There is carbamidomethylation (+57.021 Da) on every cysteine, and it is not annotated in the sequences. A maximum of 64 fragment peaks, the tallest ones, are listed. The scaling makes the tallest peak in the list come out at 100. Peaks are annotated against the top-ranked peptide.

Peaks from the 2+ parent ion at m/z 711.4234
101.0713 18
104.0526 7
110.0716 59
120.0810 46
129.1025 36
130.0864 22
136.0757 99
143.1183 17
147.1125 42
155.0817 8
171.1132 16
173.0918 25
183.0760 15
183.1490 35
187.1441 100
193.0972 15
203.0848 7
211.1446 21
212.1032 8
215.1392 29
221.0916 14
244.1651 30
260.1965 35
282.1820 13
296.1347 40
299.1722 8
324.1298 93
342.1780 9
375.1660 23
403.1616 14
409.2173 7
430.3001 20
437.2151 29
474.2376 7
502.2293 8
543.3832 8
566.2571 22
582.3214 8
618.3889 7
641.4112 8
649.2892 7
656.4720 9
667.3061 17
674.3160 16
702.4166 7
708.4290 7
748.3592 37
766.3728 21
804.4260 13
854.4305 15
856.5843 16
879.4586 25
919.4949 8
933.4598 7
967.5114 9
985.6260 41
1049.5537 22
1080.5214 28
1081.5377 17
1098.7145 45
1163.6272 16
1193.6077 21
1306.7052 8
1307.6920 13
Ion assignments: {"147.11": "y(1)", "260.20": "y(2)", "430.30": "y(4)", "543.38": "y(5)", "656.47": "y(6)", "856.58": "y(8)", "985.63": "y(9)", "1098.71": "y(10)", "618.39": "y(11)++", "324.13": "b(3)", "437.22": "b(4)", "566.26": "b(5)", "667.31": "b(6)", "766.37": "b(7)", "879.46": "b(8)", "1049.55": "b(10)", "129.10": "y(1)-H2O", "130.09": "y(1)-NH3", "649.29": "b(6)-H2O", "748.36": "b(7)-H2O", "296.13": "a(3)", "409.22": "a(4)", "702.42": "precursor-H2O++", "143.12": "internal LG-CO", "171.11": "internal LG", "110.07": "imm H"}
Hits:
  (ac)-SGHLETVILGLLK 0.99
Theoretical neutral mass: 1420.8290 Da; Matched intensity: 48%; Order not shown by the fragments: S1-G2

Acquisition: Sample source (organism): Homo sapiens. Sample details: run type: fraction series; strain: Hep3B; material: cells; health: hepatocellular carcinoma; method: Q Exactive, data-dependent LC-MS/MS; fraction: fraction 19. Ions fragmented via HCD.